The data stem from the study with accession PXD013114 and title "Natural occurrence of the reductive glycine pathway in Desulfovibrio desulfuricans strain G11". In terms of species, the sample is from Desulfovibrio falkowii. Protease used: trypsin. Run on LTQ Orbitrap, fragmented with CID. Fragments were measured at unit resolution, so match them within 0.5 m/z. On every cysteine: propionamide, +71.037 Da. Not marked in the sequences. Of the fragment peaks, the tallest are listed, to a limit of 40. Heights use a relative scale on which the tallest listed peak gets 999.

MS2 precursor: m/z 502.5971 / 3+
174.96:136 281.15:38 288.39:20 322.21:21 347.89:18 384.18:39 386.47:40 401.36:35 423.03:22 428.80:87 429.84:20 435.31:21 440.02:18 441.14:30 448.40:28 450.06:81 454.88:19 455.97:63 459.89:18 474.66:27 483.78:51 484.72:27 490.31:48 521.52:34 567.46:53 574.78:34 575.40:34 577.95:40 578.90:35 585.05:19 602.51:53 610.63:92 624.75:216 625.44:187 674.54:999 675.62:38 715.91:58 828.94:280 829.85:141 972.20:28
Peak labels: 174.96 -> y1; 322.21 -> y2; 567.46 -> y10(2+); 624.75 -> y11(2+); 674.54 -> y12(2+); 450.06 -> y12(3+)
Peptide call: SAVDGAPMKDLVFR (98%)
Molecular formula: C66H108N18O20S | Share of listed intensity explained: 46% | Bonds covered: 5 of 13 | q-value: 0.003 | Source protein: inorganic diphosphatase (Defa_15280, A0ABQ0E8F7) | Protein's organism: Desulfovibrio falkowii | Observed mass: 1504.769 Da | Order taken from the database: S1-A2, G5-V12